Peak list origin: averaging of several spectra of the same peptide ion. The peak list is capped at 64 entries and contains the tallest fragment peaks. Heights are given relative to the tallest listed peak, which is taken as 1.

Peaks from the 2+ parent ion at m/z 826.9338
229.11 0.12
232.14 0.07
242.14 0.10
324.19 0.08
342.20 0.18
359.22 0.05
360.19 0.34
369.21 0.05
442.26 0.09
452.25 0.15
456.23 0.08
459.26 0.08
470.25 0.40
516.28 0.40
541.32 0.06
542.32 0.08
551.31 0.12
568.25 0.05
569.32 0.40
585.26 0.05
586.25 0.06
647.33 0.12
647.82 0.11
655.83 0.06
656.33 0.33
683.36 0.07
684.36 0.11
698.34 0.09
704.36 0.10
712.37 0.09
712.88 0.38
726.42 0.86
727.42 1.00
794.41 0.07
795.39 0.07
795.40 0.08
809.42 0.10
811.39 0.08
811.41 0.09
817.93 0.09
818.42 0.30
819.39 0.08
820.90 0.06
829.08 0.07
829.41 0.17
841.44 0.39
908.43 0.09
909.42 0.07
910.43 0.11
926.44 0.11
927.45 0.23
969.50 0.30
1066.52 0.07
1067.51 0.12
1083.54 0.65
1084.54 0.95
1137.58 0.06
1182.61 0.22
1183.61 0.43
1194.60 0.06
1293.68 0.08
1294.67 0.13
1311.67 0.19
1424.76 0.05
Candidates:
* EVIQVN(deam)QDPLGVQGR (prob. 98%)
Modified residues: deamidation on N6 | Formula: C70H117N21O25 | Theoretical neutral mass: 1651.8529 Da | Backbone bonds with an ion: 11 of 14 | Order taken from the database: E1-V2, P9-L10, G14-R15
Peak labels:
229.11 0.12 b2+
232.14 0.07 y2+
242.14 0.10 internal-IQ
324.19 0.08 b3-H2O+
342.20 0.18 b3+
359.22 0.05 ?
360.19 0.34 y3+
369.21 0.05 ?
442.26 0.09 y4-NH3+
452.25 0.15 b4-H2O+
456.23 0.08 ?
459.26 0.08 y4+
470.25 0.40 b4+
516.28 0.40 y5+
541.32 0.06 ?
542.32 0.08 ?
551.31 0.12 b5-H2O+
568.25 0.05 ?
569.32 0.40 b5+
585.26 0.05 ?
586.25 0.06 ?
647.33 0.12 y12-H2O++
647.82 0.11 y12-NH3++
655.83 0.06 ?
656.33 0.33 y12++
683.36 0.07 ?
684.36 0.11 b6+
698.34 0.09 ?
704.36 0.10 y13-NH3++
712.37 0.09 ?
712.88 0.38 y13++
726.42 0.86 y7+
727.42 1.00 ?
794.41 0.07 b7-H2O+
795.39 0.07 b7-NH3+
795.40 0.08 ?
809.42 0.10 ?
811.39 0.08 ?
811.41 0.09 ?
817.93 0.09 parent-H2O++
818.42 0.30 parent-NH3++
819.39 0.08 ?
820.90 0.06 ?
829.08 0.07 ?
829.41 0.17 ?
841.44 0.39 y8+
908.43 0.09 ?
909.42 0.07 b8-H2O+
910.43 0.11 b8-NH3+
926.44 0.11 ?
927.45 0.23 b8+
969.50 0.30 y9+
1066.52 0.07 y10-H2O+
1067.51 0.12 y10-NH3+
1083.54 0.65 ?
1084.54 0.95 y10+
1137.58 0.06 b10+
1182.61 0.22 ?
1183.61 0.43 y11+
1194.60 0.06 b11+
1293.68 0.08 b12+
1294.67 0.13 y12-NH3+
1311.67 0.19 y12+
1424.76 0.05 y13+

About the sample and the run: Species: Zea mays. MS/MS fragmentation: CID.